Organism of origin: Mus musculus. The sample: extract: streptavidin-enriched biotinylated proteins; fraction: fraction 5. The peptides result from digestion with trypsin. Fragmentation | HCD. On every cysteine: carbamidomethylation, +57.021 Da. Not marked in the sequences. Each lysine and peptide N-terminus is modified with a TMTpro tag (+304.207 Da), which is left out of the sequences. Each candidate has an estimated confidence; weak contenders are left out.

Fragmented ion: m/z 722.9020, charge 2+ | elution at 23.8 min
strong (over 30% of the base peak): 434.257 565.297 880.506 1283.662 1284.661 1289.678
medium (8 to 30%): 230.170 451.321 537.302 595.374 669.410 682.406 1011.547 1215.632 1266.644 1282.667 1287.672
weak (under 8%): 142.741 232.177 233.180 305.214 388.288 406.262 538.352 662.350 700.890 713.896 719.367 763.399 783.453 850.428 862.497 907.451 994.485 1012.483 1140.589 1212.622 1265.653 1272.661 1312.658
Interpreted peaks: 451.321: y1, 538.352: y2, 595.374: y3, 682.406: y4, 783.453: y5, 880.506: y6, 1011.547: y7, 434.257: b1, 565.297: b2, 662.350: b3, 763.399: b4, 850.428: b5, 907.451: b6, 994.485: b7, 862.497: y6-H2O, 406.262: a1, 537.302: a2, 713.896: precursor-H2O(2+), 305.214: intact tag
Putative peptide: EMPTSGSK 0.99
Share of listed intensity explained: 47%
Cleavages seen: 7 of 7
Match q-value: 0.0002
Source protein: Bifunctional glutamate/proline--tRNA ligase (Eprs1, Q8CGC7)
Position in protein: 709-716
Taxon: Mus musculus
Neutral mass: 1443.789 Da
Residues the ladder does not order: none